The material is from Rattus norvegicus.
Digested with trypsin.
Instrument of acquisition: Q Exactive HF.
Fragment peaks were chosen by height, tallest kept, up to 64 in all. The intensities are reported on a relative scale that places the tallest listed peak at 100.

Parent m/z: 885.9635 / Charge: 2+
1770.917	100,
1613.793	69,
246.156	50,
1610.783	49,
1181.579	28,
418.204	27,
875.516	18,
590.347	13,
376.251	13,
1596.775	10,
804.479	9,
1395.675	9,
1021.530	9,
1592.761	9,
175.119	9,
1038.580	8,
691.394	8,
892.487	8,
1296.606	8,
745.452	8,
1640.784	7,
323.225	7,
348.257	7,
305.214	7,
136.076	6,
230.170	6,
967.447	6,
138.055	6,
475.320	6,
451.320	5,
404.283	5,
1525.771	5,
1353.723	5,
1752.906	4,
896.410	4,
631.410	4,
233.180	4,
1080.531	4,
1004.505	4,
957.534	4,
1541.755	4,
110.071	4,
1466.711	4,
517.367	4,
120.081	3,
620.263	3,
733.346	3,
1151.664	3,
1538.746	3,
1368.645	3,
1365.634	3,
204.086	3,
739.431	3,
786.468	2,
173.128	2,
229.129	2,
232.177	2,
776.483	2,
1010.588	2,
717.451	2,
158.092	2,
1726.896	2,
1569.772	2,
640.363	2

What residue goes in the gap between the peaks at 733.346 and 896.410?
A gap of 163.064 fits tyrosine (Y), residue mass 163.063.

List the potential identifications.
[TMTpro]-AVDTLAYLSDGDAR
Chance of being right: 99%
Other possibilities: none

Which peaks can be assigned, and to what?
175.119 is y1; 246.156 is y2; 418.204 is y4; 620.263 is y6; 733.346 is y7; 896.410 is y8; 967.447 is y9; 1080.531 is y10; 1181.579 is y11; 1296.606 is y12; 1395.675 is y13; 376.251 is b1; 475.320 is b2; 590.347 is b3; 691.394 is b4; 804.479 is b5; 875.516 is b6; 1038.580 is b7; 1151.664 is b8; 1353.723 is b10; 1525.771 is b12; 158.092 is y1-NH3; 229.129 is y2-NH3; 786.468 is b5-H2O; 348.257 is a1; 776.483 is a5; 1010.588 is a7; 1770.917 is p; 136.076 is imm(Y); 305.214 is tag ion

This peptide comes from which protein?
ATPase WRNIP1 (Wrnip1, Q8CG07), residues 423 to 436.

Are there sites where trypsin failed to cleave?
It has none.

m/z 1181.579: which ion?
It is y11 at m/z 1181.579: the last 11 residues (TLAYLSDGDAR), charge 1+.